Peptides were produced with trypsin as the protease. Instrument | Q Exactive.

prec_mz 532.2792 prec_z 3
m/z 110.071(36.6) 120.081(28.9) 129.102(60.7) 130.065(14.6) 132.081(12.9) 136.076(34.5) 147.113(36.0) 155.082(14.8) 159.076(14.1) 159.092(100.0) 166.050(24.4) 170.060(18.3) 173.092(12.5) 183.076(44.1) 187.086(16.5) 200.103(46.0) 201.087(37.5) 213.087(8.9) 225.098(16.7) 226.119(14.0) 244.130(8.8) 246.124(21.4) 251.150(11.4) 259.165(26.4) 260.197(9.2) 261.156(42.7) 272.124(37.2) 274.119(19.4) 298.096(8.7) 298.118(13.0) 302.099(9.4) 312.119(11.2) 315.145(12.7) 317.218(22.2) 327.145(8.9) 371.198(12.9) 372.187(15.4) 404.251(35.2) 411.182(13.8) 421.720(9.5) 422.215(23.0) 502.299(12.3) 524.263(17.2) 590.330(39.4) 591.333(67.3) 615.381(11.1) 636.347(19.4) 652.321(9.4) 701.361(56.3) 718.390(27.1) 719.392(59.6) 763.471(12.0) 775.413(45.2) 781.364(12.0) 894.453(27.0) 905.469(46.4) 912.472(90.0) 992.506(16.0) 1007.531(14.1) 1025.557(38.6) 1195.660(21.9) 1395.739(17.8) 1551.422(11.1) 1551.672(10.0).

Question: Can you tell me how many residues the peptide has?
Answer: Residues: 14.

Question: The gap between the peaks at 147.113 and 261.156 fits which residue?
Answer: Difference 114.043, in line with asparagine (N) (residue mass 114.043).

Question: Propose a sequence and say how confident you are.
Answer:
#1 AQAEAVLHC[Carbamidomethyl]LLQNK (prob. 90%)

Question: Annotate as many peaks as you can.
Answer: 110.07 = imm(H), 129.10 = y1-18, 147.11 = y1, 183.08 = b2-17, 200.10 = b2, 244.13 = y2-17, 261.16 = y2, 272.12 = internal-AEA, 372.19 = y3-17, 411.18 = internal-LHC[Carbamidomethyl], 502.30 = y4, 524.26 = internal-LHC[Carbamidomethyl]L, 615.38 = y5, 775.41 = y6, 912.47 = y7, 1025.56 = y8, 1195.66 = y10, 1395.74 = y12